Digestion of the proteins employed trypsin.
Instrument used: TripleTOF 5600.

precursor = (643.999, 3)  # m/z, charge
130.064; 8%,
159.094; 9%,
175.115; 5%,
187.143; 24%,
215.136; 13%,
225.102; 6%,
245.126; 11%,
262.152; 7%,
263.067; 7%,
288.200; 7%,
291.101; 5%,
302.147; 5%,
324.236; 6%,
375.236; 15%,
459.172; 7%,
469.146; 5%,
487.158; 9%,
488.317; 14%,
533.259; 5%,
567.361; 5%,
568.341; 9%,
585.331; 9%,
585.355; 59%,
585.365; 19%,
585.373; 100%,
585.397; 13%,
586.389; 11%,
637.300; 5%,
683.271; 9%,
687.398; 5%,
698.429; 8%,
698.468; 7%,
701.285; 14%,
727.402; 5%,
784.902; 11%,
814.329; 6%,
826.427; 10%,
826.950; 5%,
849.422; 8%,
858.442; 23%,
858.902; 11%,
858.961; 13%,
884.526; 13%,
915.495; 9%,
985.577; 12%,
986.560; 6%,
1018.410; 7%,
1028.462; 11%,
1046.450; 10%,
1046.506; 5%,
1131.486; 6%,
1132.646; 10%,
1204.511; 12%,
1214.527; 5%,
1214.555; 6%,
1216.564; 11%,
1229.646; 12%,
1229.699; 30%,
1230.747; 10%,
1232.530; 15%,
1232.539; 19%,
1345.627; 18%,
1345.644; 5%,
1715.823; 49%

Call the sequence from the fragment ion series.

The precursor appears at m/z 643.999 with charge 3+; its neutral mass is 1928.975 Da.

y series, C-terminal end first, starting from the mass of water plus a proton (19.018):
y1 175.115: +156.097 = R
y2 262.152: +87.037 = S
y3 375.236: +113.084 = L/I
y4 488.317: +113.081 = L/I
y5 585.373: +97.056 = P
y6 698.468: +113.095 = L/I
y8 985.577: +287.109 = tentatively T + W, order unknown
y9 1132.646: +147.069 = F
y10 1229.699: +97.053 = P
MH+ - last y ion: 700.28 = an unread stretch

From a start of one proton (1.007), the b ions read from the N-terminal end:
b2 215.136: +214.129 = tentatively L/I + T, order unknown
b? 701.285: +486.149 = an unread stretch
b? 1046.450: +345.165 = an unread stretch
b? 1232.539: +186.089 = W
b? 1345.627: +113.088 = L/I

Given the precursor mass, the b ion at 1046.450 and the y ion at 985.577 break bonds that are 101.04 apart: T

What the steps support is [gap 214.129][gap 486.149]PFTWLPLLSR; they leave the rest open. I and L are not distinguished.

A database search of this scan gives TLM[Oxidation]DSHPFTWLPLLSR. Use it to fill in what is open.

214.129 = TL (calculated 214.132)
486.149 = M[Oxidation]DSH (calculated 486.153)
Whole peptide: calculated 1928.982 Da, measured 1928.975.

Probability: 0.99
Annotated peaks: 159.09 imm W, 175.12 y1, 187.14 a2, 215.14 b2, 245.13 y2-NH3, 262.15 y2, 263.07 internal-M[Oxidation]D, 375.24 y3, 487.16 internal-M[Oxidation]DSH, 488.32 y4, 567.36 y5-H2O, 568.34 y5-NH3, 585.37 y5, 637.30 b6-CH4SO, 683.27 b6-H2O, 698.47 y6, 701.29 b6, 727.40 y12++, 784.90 y13++, 826.43 y14-CH4SO++, 849.42 y14-H2O++, 858.44 y14++, 884.53 y7, 985.58 y8, 1028.46 b9-H2O, 1046.45 b9, 1132.65 y9, 1214.53 b10-H2O, 1229.70 y10, 1232.54 b10, 1345.63 b11, 1715.82 y14